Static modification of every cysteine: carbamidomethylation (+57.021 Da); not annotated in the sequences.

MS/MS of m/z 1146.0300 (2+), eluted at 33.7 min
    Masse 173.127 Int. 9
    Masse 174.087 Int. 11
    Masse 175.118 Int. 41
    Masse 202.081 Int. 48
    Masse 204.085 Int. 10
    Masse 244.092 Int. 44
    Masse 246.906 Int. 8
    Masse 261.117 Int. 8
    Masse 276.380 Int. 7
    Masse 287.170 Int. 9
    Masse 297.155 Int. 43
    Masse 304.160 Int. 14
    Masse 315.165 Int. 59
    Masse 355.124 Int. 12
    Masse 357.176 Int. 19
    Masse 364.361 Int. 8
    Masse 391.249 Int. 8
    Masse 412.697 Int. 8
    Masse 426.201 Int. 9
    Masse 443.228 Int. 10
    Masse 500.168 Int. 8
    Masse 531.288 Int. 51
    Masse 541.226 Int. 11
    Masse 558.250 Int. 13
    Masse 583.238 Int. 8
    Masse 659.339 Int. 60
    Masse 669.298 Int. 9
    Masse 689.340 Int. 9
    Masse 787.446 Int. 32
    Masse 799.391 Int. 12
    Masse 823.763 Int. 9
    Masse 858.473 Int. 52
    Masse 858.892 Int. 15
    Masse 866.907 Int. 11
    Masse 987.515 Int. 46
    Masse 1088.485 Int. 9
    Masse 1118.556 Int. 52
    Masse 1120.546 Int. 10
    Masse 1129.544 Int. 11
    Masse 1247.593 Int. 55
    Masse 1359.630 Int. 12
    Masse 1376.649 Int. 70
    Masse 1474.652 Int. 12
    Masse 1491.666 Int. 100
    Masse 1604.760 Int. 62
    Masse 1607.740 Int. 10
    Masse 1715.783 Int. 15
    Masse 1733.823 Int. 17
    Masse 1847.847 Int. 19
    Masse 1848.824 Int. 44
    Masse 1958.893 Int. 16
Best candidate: NSLQDQLDEEMEAKQNLER at M+1
Certainty: good, 85%
Could also be: anything else [speculative, 15%]
Modifications: none; Elemental formula: C92H152N28O38S; Source protein: Myosin-11 (MYH11, P35749); Protein positions: 1346-1364; Organism: Homo sapiens; Observed mass: 2290.045 Da (M+1 peak)
Interpreted peaks: 175.118 (y_1); 304.160 (y_2); 531.288 (y_4); 659.339 (y_5); 787.446 (y_6); 858.473 (y_7); 987.515 (y_8); 1118.556 (y_9); 1247.593 (y_10); 1376.649 (y_11); 1491.666 (y_12); 1604.760 (y_13); 866.907 (y_14++); 1847.847 (y_15); 202.081 (b_2); 315.165 (b_3); 443.228 (b_4); 558.250 (b_5); 799.391 (b_7); 1359.630 (y_11-NH3); 1474.652 (y_12-NH3); 1715.783 (y_14-NH3); 1958.893 (y_16-NH3); 297.155 (b_3-H2O); 426.201 (b_4-NH3); 541.226 (b_5-NH3); 174.087 (a_2); 287.170 (a_3); 244.092 (int(QD)); 357.176 (int(LQD))

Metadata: The sample comes from Homo sapiens. Recorded for this sample: material: lung tissue; clinical group: adjacent non-tumor lung; method: label-free LC-MS/MS, Q Exactive, basic reversed-phase fractionation; fraction: bRPLC fraction 01. The digestion used trypsin. For these spectra the fragmentation method was HCD.